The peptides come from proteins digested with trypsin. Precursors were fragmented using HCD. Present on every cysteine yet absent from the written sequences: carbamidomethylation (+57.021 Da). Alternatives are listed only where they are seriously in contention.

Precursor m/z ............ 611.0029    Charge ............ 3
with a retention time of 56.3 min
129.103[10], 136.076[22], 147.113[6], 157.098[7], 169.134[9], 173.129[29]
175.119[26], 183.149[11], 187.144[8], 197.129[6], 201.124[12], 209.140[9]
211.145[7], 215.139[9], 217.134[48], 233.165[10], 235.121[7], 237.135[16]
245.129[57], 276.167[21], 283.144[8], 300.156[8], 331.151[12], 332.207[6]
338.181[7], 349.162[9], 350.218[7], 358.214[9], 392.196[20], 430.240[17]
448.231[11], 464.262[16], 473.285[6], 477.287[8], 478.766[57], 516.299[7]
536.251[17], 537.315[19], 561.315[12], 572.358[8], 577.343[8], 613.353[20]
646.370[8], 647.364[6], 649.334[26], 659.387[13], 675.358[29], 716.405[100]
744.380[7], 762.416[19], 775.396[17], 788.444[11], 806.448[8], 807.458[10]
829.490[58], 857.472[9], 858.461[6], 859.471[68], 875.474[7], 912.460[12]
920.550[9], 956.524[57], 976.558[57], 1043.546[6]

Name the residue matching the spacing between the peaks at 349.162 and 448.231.
Here the gap is 99.069, a match for valine (V) with its residue mass of 99.068.

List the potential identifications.
NPHVLNISPPLLMETR [almost certain, 99%]

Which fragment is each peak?
859.471 (y7), 478.766 (y8++), 956.524 (y8), 675.358 (b6), 175.119 (y1), 649.334 (y5), 276.167 (y2), 762.416 (y6), 430.240 (y7++), 536.251 (y4), 464.262 (HVLN internal), 561.315 (b5), 331.151 (b3-H2O), 788.444 (b7), 448.231 (b4), 358.214 (LLM internal), 349.162 (b3), 875.474 (b8), 350.218 (HVL internal), 338.181 (b6++), 647.364 (a6)

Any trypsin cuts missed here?
No.

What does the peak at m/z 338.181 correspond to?
That's b6++ at m/z 338.181, in other words the first 6 residues (NPHVLN), charge 2+.

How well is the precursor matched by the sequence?
Referenced to the computed m/z of 611.0013, the error is +2.6 ppm.

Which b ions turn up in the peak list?
b3, b4, b5, b6, b7 and b8.